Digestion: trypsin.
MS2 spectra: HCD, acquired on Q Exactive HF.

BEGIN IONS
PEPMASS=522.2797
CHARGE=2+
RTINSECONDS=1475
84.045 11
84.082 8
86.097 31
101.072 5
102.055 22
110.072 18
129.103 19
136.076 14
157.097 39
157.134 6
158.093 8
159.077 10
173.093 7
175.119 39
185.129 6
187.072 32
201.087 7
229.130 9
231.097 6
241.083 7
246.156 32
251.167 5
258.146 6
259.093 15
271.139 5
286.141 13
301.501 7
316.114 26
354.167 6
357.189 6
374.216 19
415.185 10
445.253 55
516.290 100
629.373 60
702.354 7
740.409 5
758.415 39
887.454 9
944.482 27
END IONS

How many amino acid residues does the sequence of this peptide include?
Its length is 10 residues.

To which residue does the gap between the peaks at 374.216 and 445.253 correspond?
The match is alanine (A): gap 71.037, residue mass 71.037.

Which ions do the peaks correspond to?
175.119  y1
246.156  y2
374.216  y3
445.253  y4
516.290  y5
629.373  y6
758.415  y7
887.454  y8
944.482  y9
157.097  b2
286.141  b3
415.185  b4
158.093  y1-17
229.130  y2-17
357.189  y3-17
740.409  y7-18
129.103  a2
258.146  a3
157.134  LA-28 internal
159.077  GE-28 internal
185.129  LA internal
187.072  GE internal
231.097  EE-28 internal
241.083  EE-18 internal
259.093  EE internal
271.139  AAQ internal
316.114  GEE internal
84.045  Imm-E-18
86.097  Imm-L/I
101.072  Imm-Q
102.055  Imm-E

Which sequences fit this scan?
VGEELAAQAR
ID confidence: 0.99
Other candidates: none